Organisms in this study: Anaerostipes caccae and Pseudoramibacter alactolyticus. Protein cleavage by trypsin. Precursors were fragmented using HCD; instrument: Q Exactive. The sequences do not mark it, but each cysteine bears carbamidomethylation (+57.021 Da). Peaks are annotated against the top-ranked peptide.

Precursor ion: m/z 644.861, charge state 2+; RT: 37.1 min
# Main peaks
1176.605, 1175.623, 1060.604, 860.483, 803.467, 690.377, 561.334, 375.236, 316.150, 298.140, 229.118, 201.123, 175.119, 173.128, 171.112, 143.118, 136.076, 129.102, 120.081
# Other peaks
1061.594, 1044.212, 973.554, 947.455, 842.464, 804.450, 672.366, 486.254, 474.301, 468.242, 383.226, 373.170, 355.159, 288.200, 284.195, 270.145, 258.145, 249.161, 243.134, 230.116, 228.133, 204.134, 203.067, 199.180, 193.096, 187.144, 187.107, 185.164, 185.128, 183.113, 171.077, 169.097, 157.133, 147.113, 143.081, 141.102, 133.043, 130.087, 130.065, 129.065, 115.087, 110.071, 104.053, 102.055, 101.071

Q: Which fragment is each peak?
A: y1 +R (175.119); y2 +I (288.200); y3 +S (375.236); y4 +V (474.301); y5 +S (561.334); y6 +E (690.377); y7 +I (803.467); y8 +G (860.483); y9 +L (973.554); y10 +S (1060.604); y11 +D (1175.623); b2 +ID (229.118); b3 +S (316.150); b5 +LG (486.254); y6-H2O (672.366); y8-H2O (842.464); b3-H2O (298.140); b5-H2O (468.242); a2 (201.123); int. LG-CO (143.118); int. SV-H2O (169.097); int. LG (171.112); int. SV (187.107); int. DS (203.067); int. IE (243.134); int. SLG (258.145); int. LGI (284.195); int. DSLG (373.170); imm. E (102.055)

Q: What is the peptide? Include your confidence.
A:
1. IDSLGIESVSIR (prob. 99%)

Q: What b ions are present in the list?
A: b2, b3 and b5.

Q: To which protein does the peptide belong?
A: DNA-directed RNA polymerase subunit beta' (rpoC, E6MHM8, Pseudoramibacter alactolyticus), residues 873 to 884.

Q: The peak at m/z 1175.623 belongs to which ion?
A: m/z 1175.623 is identified as y11, representing the last 11 residues (DSLGIESVSIR), charge 1+.